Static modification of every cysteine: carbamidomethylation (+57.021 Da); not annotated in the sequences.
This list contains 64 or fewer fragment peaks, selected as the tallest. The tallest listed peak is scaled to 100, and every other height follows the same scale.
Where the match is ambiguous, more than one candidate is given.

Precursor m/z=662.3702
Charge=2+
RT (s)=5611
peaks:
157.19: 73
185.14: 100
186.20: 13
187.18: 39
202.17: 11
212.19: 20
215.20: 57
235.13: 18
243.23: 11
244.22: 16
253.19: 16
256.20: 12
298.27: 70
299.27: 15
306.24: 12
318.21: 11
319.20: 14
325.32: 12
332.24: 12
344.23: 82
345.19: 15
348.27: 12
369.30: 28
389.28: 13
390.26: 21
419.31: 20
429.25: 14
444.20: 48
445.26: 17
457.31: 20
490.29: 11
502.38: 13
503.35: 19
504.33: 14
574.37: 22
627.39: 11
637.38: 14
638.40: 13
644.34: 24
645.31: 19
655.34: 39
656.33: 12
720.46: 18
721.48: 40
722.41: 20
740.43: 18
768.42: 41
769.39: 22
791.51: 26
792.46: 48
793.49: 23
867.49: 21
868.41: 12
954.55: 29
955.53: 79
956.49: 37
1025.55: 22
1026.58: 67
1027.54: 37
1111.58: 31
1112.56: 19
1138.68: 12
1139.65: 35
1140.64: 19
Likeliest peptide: ALLAYAFALAGN[+0.9840]K
ID confidence: fairly confident
Mods: deamidation on N12; Elemental formula: C63H98N14O17; Calculated monoisotopic mass: 1322.7234 Da; Mass error: +1.8 ppm; Cleavages seen: 9 of 12; Observed mass: 1322.726 Da; Stretches of unproven order: A1-L2, G11-K13
Fragment matches: 319.20 y3 | 390.26 y4 | 503.35 y5 | 574.37 y6 | 721.48 y7 | 792.46 y8 | 955.53 y9 | 1026.58 y10 | 1139.65 y11 | 185.14 b2 | 298.27 b3 | 369.30 b4 | 244.22 y2-18 | 157.19 a2 | 722.41 y7 isotope | 793.49 y8 isotope | 956.49 y9 isotope | 1027.54 y10 isotope | 1140.64 y11 isotope

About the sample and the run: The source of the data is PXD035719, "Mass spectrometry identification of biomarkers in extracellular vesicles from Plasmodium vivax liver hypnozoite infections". Sample conditions: material: plasma extracellular vesicles. The proteins underwent trypsin digestion. Instrument: Orbitrap Fusion Lumos (fragmentation by HCD). Low-resolution MS/MS; allow 0.5 m/z on fragment masses.